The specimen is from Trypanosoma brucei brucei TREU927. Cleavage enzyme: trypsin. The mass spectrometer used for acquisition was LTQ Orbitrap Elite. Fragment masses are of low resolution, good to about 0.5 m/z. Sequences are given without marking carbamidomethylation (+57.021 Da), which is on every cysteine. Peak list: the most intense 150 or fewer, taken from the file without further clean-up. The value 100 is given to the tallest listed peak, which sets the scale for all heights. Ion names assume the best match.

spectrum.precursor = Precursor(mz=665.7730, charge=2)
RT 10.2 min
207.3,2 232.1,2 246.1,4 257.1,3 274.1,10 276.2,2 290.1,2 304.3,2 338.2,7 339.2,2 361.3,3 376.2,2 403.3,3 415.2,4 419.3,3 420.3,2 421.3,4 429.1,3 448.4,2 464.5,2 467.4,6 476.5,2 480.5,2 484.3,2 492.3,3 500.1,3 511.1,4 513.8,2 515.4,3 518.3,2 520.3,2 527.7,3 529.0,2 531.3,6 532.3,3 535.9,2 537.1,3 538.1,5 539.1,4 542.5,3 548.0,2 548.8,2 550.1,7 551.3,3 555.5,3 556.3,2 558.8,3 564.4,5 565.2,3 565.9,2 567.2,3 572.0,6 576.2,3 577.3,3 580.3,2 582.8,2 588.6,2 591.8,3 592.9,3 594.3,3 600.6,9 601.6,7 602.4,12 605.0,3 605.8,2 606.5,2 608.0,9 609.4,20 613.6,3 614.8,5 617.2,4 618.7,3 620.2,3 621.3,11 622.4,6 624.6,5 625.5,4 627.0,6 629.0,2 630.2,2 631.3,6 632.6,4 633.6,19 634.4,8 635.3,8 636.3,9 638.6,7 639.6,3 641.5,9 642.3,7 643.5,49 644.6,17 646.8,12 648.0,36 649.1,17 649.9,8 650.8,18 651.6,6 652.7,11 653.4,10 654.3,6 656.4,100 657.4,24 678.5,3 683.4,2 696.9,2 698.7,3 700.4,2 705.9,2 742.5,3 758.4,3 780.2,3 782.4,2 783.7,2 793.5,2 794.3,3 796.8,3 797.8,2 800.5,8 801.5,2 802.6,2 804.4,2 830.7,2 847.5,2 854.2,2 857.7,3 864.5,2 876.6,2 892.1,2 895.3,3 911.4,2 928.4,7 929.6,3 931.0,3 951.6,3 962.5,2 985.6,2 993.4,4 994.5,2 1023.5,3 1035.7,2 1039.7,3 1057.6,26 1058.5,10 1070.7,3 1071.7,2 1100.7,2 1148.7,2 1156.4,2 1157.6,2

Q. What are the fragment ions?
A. 338.2: y2 +YR, 467.4: y3 +E, 653.4: y5 +DA, 800.5: y6 +M(+15.99), 928.4: y7 +Q, 1057.6: y8 +E, 609.4: y9++ +C, 274.1: b2 +LC, 403.3: b3 +E, 531.3: b4 +Q, 678.5: b5 +M(+15.99), 793.5: b6 +D, 864.5: b7 +A, 993.4: b8 +E, 636.3: y5-NH3, 600.6: y9-H2O++, 847.5: b7-NH3, 656.4: prec-H2O++, 532.3: b4 iso1, 801.5: y6 iso1, 994.5: b8 iso1, 1058.5: y8 iso1

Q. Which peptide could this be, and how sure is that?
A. LCEQM(+15.99)DAEYR
Est. probability: 0.99

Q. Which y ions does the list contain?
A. y2, y3, y5, y6, y7, y8 and y9.

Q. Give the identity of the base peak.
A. m/z 656.4 is prec-H2O++: the whole peptide after loss of water.

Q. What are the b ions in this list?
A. b2, b3, b4, b5, b6, b7 and b8.